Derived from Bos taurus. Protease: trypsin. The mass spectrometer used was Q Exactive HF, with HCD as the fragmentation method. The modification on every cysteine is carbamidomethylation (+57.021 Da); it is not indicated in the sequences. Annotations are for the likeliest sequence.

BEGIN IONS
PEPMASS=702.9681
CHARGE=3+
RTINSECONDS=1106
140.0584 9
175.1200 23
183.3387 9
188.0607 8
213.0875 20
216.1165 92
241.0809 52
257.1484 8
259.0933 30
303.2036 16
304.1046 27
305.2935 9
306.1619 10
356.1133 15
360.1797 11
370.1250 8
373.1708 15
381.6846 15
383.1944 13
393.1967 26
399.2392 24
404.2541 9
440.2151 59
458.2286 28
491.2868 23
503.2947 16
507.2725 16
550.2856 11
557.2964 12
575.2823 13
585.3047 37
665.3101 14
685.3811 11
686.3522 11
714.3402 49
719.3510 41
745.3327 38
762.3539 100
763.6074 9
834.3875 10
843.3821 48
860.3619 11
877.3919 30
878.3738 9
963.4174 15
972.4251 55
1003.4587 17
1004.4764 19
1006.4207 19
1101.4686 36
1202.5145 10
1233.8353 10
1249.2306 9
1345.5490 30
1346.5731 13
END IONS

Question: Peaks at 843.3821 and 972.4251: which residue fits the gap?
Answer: Subtraction gives 129.0430, which matches the residue mass of glutamate (E) (129.0426).

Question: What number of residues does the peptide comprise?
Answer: A total of 17 residues.

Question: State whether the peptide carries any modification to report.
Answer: Yes. Modification list: citrullination on R14.

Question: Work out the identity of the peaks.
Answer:
| m/z | ion |
|---|---|
| 175.1200 | y1 +R |
| 306.1619 | y2 +M |
| 393.1967 | y3 +S |
| 550.2856 | y4 +R[+0.9840] |
| 665.3101 | y5 +D |
| 762.3539 | y6 +P |
| 381.6846 | y6++ |
| 877.3919 | y7 +D |
| 1006.4207 | y8 +E |
| 399.2392 | b3 +RLE |
| 585.3047 | b5 +GE |
| 714.3402 | b6 +E |
| 843.3821 | b7 +E |
| 972.4251 | b8 +E |
| 1101.4686 | b9 +E |
| 1345.5490 | b11 +ED |
| 745.3327 | y6-NH3 |
| 373.1708 | y6-NH3++ |
| 860.3619 | y7-NH3 |
| 686.3522 | a6 |
| 213.0875 | int. DP |
| 259.0933 | int. EE |

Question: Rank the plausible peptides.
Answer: RLEGEEEEEEDPDR[+0.9840]SMR
Est. probability: 0.90

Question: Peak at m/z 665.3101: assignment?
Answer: m/z 665.3101 represents y5, namely the last 5 residues (DRSMR), charge 1+.